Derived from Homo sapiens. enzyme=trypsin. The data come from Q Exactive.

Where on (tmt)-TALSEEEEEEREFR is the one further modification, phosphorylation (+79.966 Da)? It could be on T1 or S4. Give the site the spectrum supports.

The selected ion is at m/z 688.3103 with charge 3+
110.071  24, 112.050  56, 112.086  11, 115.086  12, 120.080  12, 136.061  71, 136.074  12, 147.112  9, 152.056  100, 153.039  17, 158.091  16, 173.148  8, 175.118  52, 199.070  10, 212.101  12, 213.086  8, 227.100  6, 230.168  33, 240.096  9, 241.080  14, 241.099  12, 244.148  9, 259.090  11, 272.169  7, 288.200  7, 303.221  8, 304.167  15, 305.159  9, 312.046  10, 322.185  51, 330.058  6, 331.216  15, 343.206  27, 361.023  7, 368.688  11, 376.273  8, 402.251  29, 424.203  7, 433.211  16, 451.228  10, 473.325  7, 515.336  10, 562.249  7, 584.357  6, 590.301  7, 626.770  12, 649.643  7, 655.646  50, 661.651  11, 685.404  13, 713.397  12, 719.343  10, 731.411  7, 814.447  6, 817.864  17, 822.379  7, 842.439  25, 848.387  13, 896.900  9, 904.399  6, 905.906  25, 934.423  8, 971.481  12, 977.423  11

The peptide is (tmt)-TALS(ph)EEEEEEREFR, with the modification on S4. On the basis of b1 at 331.216, b2 at 402.251 and b3 at 515.336, the site that fits is S4, not T1.

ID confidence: 0.99
Interpreted peaks: imm R-NH3 = 112.086 | imm F = 120.080 | y1-NH3 = 158.091 | y1 = 175.118 | whole tag = 230.168 | int EE-H2O = 241.080 | int EE = 259.090 | a1 = 303.221 | y4^2 = 304.167 | y2-NH3 = 305.159 | y2 = 322.185 | b1 = 331.216 | y5^2 = 368.688 | b2 = 402.251 | y6-H2O^2 = 424.203 | y6^2 = 433.211 | y3 = 451.228 | b3 = 515.336 | y8^2 = 562.249 | b4-H3PO4 = 584.357 | y4-NH3 = 590.301 | y9^2 = 626.770 | prec-H3PO4^3 = 655.646 | b5-H3PO4 = 713.397 | y5-NH3 = 719.343 | y13-H3PO4^2 = 817.864 | b12-H3PO4^2 = 822.379 | b6-H3PO4 = 842.439 | y6-NH3 = 848.387 | b7-H3PO4 = 971.481 | y7-NH3 = 977.423